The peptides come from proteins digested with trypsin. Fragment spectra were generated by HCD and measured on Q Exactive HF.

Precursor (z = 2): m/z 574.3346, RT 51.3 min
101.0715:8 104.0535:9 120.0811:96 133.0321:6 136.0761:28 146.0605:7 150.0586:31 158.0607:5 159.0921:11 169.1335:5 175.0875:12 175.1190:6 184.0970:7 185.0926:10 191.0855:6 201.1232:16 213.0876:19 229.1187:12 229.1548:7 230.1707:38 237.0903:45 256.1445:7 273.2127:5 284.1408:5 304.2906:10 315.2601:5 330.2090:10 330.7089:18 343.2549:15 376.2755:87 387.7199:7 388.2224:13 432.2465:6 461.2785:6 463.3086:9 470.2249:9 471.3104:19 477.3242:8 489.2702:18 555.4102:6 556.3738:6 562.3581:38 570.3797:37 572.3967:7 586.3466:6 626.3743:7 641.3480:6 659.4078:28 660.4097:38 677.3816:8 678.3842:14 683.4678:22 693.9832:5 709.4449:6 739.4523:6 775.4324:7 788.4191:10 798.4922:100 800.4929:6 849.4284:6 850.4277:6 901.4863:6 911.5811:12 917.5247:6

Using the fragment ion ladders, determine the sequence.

A neutral mass of 1146.655 Da follows from the precursor at m/z 574.3346 with charge 2+.

With a proton (1.007) as the starting point, the b ladder from the N-terminus reads:
b1 343.2549: +342.2476 = L/I with the terminal +229.16
b2 471.3104: +128.0555 = Q
b3 570.3797: +99.0693 = V
b4 683.4678: +113.0881 = L/I
b5 798.4922: +115.0244 = D
b6 911.5811: +113.0889 = L/I
What remains between the final b ion and the whole peptide (MH+, less water)? 218.07 = tentatively A + M(+15.99), or M + S, order unknown

Result: [TMT6plex]-LQVLDL[218.07], incomplete where a mass is shown. Any L could be I.

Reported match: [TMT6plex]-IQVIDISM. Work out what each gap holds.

SM accounts for the 218.07 gap (calc. 218.073).
Peptide mass: 1146.652 Da (calculated).

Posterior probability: 99%
Marked peaks:
101.0715 Q immonium
104.0535 M immonium
150.0586 y1+
230.1707 whole tag
237.0903 y2+
315.2601 a1+
343.2549 b1+
471.3104 b2+
570.3797 b3+
683.4678 b4+
798.4922 b5+
911.5811 b6+